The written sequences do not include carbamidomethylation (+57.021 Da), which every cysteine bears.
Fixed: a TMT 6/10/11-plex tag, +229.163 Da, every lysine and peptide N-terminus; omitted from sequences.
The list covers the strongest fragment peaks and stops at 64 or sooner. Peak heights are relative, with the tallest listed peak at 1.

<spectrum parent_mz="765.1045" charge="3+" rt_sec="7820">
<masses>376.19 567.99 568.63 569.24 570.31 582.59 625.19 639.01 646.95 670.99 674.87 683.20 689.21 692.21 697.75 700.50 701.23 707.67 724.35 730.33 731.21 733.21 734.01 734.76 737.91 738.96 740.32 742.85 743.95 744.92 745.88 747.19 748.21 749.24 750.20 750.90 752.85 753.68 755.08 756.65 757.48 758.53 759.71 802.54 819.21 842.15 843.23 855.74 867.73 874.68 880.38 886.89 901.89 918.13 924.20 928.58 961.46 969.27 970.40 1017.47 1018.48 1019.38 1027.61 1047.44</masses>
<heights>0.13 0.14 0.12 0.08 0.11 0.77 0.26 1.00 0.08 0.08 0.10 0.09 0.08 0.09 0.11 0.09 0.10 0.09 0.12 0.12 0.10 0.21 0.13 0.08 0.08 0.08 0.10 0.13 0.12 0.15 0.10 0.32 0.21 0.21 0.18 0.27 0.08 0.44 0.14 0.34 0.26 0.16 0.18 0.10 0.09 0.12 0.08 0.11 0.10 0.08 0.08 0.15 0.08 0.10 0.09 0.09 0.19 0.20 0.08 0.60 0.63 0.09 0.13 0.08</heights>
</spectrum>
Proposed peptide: DILQQAAGHLPTETVNK
Probability correct: 0.75
Peaks accounted for:
  376.19 y1
  582.59 b9²⁺
  639.01 b10²⁺
  689.21 y11-H2O²⁺
  737.91 b12²⁺
  802.54 b13²⁺
  819.21 y5
  1017.47 y7

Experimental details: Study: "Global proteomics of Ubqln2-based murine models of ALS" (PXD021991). The study covers Homo sapiens and Mus musculus. The sample: material: hippocampus; tmt channels: Ubqln2 knockout and wild type littermates mixed; method: TMT10-plex SPS-MS3, Orbitrap Fusion; fraction: 11. Digestion: trypsin. Peptides were fragmented with CID. Expect fragment mass errors of up to 0.5 m/z.